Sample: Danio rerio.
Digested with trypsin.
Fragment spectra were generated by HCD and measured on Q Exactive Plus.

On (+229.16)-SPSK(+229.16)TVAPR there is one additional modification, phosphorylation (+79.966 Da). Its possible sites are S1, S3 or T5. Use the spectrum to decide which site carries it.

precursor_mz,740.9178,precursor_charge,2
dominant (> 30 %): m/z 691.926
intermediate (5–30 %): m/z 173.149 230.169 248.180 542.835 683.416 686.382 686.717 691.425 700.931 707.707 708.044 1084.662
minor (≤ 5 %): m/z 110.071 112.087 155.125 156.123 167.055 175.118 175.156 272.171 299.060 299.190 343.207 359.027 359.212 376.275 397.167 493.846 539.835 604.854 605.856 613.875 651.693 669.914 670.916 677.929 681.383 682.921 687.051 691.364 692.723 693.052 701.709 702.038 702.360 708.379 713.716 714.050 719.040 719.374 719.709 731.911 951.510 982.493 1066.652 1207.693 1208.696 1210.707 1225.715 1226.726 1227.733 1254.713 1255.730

A modification at S1 accounts for b1 at 397.167, y8^2+ at 542.835 and y8 at 1084.662, whereas one at S3 does not. Fits S1, not T5: b1 at 397.167, y8^2+ at 542.835 and y8 at 1084.662. The residue carrying it is S1: (+229.16)-S(+79.97)PSK(+229.16)TVAPR.

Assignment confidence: 0.95
Fragment ions:
precursor-H3PO4^2+: 691.926
y8^2+: 542.835
whole tag: 230.169
y8: 1084.662
b1: 397.167
y2: 272.171
y1: 175.118
precursor-H2O^2+: 731.911
imm(R-NH3): 112.087
y3: 343.207
y8-H2O: 1066.652